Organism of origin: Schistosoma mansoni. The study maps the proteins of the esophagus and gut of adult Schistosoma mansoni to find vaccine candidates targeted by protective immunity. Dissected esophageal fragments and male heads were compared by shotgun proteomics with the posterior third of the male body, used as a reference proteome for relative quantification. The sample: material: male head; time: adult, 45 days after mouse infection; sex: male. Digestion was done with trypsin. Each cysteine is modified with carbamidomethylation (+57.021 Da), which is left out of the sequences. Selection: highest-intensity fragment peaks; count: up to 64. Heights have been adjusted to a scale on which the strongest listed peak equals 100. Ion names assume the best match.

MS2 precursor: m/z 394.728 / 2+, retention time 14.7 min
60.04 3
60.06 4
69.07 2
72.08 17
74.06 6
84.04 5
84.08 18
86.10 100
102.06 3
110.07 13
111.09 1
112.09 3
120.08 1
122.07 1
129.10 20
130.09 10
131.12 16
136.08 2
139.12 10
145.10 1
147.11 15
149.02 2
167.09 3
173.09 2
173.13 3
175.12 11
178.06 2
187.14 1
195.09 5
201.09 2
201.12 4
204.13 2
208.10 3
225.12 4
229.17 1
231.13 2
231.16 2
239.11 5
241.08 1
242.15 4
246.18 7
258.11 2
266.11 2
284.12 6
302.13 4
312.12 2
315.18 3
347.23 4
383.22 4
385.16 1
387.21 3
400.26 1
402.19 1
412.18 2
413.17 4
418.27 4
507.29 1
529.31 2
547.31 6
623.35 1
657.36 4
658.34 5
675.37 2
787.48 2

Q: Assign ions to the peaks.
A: 147.11 -> y1 +K, 246.18 -> y2 +V, 347.23 -> y3 +T, 418.27 -> y4 +A, 547.31 -> y5 +E, 675.37 -> y6 +Q, 242.15 -> b2 +LQ, 129.10 -> y1-H2O, 130.09 -> y1-NH3, 400.26 -> y4-H2O, 201.12 -> y4-NH3++, 657.36 -> y6-H2O, 658.34 -> y6-NH3, 225.12 -> b2-NH3, 145.10 -> internal AT-CO, 173.09 -> internal AT, 201.09 -> internal EA, 258.11 -> internal QE, 284.12 -> internal EAT-H2O, 302.13 -> internal EAT, 72.08 -> immonium V, 74.06 -> immonium T, 84.04 -> immonium E-H2O, 84.08 -> immonium K-NH3, 86.10 -> immonium L/I, 102.06 -> immonium E

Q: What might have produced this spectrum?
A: {"LQEATVK": "near certain, 99%"}

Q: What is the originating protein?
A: Tropomyosin-2 (P42638), residues 106 to 112 (not unique: other genes encoding it, 6).

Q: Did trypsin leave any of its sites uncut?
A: Missed sites: 0.

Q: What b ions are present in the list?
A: b2.

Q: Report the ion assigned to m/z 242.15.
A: m/z 242.15 is b2: the first 2 residues (LQ), charge 1+.